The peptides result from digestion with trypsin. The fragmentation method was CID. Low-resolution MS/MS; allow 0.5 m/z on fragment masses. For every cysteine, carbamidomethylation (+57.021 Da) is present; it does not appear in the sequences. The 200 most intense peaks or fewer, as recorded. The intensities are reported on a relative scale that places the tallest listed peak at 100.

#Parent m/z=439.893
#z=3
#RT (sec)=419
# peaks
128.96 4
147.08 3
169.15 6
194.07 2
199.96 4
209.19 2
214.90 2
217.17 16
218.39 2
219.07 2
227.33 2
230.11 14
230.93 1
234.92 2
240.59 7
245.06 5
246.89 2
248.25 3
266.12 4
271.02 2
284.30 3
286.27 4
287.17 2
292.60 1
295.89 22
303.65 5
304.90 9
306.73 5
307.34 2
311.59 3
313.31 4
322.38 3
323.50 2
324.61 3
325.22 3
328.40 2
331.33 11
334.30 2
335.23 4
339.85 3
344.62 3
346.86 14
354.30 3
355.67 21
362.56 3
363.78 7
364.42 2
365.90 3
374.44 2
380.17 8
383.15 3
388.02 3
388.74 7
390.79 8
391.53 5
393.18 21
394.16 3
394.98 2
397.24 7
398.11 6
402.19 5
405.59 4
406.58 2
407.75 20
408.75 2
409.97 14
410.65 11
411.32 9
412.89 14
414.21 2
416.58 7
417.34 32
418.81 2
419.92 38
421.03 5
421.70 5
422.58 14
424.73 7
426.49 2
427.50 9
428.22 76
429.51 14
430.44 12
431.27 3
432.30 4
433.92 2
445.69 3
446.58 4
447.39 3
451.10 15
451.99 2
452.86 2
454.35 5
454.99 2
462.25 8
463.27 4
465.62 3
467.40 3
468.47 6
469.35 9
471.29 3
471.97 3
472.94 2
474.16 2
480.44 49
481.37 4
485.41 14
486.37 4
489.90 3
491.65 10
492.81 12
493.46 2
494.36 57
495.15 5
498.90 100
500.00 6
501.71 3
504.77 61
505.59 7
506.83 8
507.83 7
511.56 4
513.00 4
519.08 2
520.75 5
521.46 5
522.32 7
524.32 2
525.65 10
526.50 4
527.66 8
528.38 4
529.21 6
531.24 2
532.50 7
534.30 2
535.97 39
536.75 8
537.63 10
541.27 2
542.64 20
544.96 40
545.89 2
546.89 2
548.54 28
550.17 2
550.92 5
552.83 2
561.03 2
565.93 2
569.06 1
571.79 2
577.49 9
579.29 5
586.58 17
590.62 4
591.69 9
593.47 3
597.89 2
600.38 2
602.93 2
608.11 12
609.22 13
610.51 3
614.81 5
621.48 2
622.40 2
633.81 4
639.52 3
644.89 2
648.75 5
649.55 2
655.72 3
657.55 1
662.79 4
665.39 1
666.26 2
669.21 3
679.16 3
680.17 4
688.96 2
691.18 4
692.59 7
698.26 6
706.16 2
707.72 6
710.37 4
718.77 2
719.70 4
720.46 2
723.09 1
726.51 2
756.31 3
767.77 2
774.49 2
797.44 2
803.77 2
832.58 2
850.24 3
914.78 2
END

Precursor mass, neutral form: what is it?
A neutral mass of 1316.657 Da follows from (m/z − 1.00728) × 3.

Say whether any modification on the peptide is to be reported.
Yes. Modification list: oxidation on M12.

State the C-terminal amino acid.
R, that is, arginine.

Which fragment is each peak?
| m/z | ion |
|---|---|
| 393.18 | y3+ |
| 417.34 | y8++ |
| 494.36 | y10++ |
| 544.96 | y11++ |
| 609.22 | y12++ |
| 230.11 | b2+ |
| 428.22 | b4+ |
| 710.37 | b8+ |
| 355.67 | b8++ |
| 419.92 | b9++ |
| 498.90 | b11++ |
| 462.25 | y4-H2O+ |
| 346.86 | b8-H2O++ |
| 331.33 | b3+ or y6-H2O++ |
| 485.41 | b5+ or y10-H2O++ |
| 394.16 | y3+ isotope |

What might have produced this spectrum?
TKTPGPGAQSAM(+15.99)R, 99%

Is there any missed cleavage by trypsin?
Cleavage did not occur after K2; the total is 1.

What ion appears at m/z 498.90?
m/z: 498.90 | Ion: b11++ | Description: the first 11 residues (TKTPGPGAQSA), charge 2+

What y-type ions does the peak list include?
y3, y8, y10, y11 and y12.